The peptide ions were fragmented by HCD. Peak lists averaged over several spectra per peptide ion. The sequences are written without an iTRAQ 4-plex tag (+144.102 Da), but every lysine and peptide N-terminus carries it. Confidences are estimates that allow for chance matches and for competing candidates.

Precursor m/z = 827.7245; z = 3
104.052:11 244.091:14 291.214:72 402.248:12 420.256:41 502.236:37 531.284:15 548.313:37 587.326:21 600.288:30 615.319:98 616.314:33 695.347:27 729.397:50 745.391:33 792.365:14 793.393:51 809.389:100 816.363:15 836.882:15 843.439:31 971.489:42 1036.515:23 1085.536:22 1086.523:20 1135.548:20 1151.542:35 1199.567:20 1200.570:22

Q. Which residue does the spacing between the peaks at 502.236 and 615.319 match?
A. Gap of 113.083 observed, consistent with residue mass 113.084 for leucine or isoleucine (L/I).

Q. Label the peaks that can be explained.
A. [(291.214, "y1"), (420.256, "y2"), (548.313, "y3"), (695.347, "y4"), (809.389, "y5"), (1036.515, "y7"), (1151.542, "y8"), (502.236, "b3"), (615.319, "b4"), (971.489, "b7"), (1085.536, "b8"), (1199.567, "b9"), (402.248, "y2-H2O"), (531.284, "y3-NH3"), (745.391, "y5-CH4SO"), (792.365, "y5-NH3"), (587.326, "a4"), (244.091, "internal EN"), (104.052, "imm. M"), (616.314, "b4 isotope"), (1086.523, "b8 isotope"), (1200.570, "b9 isotope")]

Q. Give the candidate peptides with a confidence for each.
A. {"NENLLNENNMDNINM[+15.9949]QEK": "98%"}

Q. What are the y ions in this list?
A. y1, y2, y3, y4, y5, y7 and y8.

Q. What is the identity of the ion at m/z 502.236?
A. m/z 502.236 is due to b3, that is, the first 3 residues (NEN), charge 1+.

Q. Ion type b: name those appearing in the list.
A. b3, b4, b7, b8 and b9.